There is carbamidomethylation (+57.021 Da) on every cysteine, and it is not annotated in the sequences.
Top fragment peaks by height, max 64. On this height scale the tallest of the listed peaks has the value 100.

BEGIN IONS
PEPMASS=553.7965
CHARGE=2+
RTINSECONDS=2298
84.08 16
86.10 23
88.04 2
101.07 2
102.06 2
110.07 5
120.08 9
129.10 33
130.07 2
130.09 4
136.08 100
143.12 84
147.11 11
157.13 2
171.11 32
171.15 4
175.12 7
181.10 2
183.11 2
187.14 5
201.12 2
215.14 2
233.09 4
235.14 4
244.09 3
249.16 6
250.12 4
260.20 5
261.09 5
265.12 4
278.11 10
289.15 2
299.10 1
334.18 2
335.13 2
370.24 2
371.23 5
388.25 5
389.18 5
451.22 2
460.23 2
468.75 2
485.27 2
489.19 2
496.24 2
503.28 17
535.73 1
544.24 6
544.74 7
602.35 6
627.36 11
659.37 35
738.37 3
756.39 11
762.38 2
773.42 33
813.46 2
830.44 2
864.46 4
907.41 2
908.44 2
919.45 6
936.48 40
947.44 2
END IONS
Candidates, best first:
- AVYNGVDQLK | secure
Molecular formula: C49H79N13O16
Precursor mass error: +1.5 ppm
Explained intensity: 80%
Bond coverage: 8 of 9
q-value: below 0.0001
From protein: Eukaryotic translation initiation factor 3 subunit M (100114669, A0A7M7LIV1)
Location: 141-150
Taxon: Nasonia vitripennis
Observed mass: 1105.578 Da
Matched peaks: 147.11 [y1], 260.20 [y2], 388.25 [y3], 503.28 [y4], 602.35 [y5], 659.37 [y6], 773.42 [y7], 936.48 [y8], 468.75 [y8++], 171.11 [b2], 334.18 [b3], 129.10 [y1-H2O], 130.09 [y1-NH3], 370.24 [y3-H2O], 371.23 [y3-NH3], 485.27 [y4-H2O], 756.39 [y7-NH3], 919.45 [y8-NH3], 460.23 [y8-NH3++], 143.12 [a2], 244.09 [int. DQ], 250.12 [int. YN-CO], 278.11 [int. YN], 335.13 [int. YNG], 84.08 [immonium K-NH3], 86.10 [immonium L/I], 88.04 [immonium D], 101.07 [immonium Q], 136.08 [immonium Y]

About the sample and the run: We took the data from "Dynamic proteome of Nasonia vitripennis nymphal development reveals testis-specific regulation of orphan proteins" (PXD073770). Derived from Nasonia vitripennis. The digest was prepared with trypsin. The peptides were measured on Q Exactive HF.